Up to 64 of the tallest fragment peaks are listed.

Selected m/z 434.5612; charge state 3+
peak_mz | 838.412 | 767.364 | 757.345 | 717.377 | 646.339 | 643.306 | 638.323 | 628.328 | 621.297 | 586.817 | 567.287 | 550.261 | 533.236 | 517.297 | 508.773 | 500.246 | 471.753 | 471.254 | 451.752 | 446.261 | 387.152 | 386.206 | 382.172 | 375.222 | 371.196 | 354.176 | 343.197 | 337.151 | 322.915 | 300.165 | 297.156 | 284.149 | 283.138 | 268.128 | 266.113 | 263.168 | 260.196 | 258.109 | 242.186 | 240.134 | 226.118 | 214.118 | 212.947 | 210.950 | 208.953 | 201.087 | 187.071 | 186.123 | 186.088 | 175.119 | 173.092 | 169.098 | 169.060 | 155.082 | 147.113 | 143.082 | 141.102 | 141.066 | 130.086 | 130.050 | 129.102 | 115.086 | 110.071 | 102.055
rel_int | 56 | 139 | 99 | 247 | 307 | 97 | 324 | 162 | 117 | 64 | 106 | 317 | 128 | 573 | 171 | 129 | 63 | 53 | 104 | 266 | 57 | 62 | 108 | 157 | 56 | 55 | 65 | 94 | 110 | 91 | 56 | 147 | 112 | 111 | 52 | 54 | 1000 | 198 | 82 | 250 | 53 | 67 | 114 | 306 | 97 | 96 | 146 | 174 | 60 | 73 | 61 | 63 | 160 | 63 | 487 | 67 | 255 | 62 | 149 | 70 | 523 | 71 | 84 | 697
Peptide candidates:
  EGVNK(cam)AEAADIK	high
Matched intensity: 70% | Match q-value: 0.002 | Neutral mass: 1300.662 Da | Stretches of unproven order: none
Fragment ions: 147.11 is y1 +K; 260.20 is y2 +I; 375.22 is y3 +D; 446.26 is y4 +A; 517.30 is y5 +A; 646.34 is y6 +E; 717.38 is y7 +A; 451.75 is y8²⁺ +K(cam); 508.77 is y9²⁺ +N; 586.82 is y11²⁺ +GV; 187.07 is b2 +EG; 129.10 is y1-H2O; 130.09 is y1-NH3; 242.19 is y2-H2O; 628.33 is y6-H2O; 169.06 is b2-H2O; 268.13 is b3-H2O; 382.17 is b4-H2O; 567.29 is b5-H2O; 284.15 is b5-H2O²⁺; 638.32 is b6-H2O; 767.36 is b7-H2O; 838.41 is b8-H2O; 102.06 is a1; 115.09 is int(AA-CO); 143.08 is int(AA); 173.09 is int(AE-CO); 186.12 is int(VN-CO); 201.09 is int(AE); 214.12 is int(VN); 258.11 is int(AAD); 300.17 is int(NK(cam)); 386.21 is int(K(cam)AE); 387.15 is int(EAAD); 500.25 is int(NK(cam)AE)

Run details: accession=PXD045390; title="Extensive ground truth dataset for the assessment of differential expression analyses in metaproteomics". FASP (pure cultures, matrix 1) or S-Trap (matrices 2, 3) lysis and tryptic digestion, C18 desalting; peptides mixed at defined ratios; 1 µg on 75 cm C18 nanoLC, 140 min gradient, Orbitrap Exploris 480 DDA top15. Proteins were proteolysed with trypsin. Instrument: Orbitrap Exploris 480; fragmentation: HCD.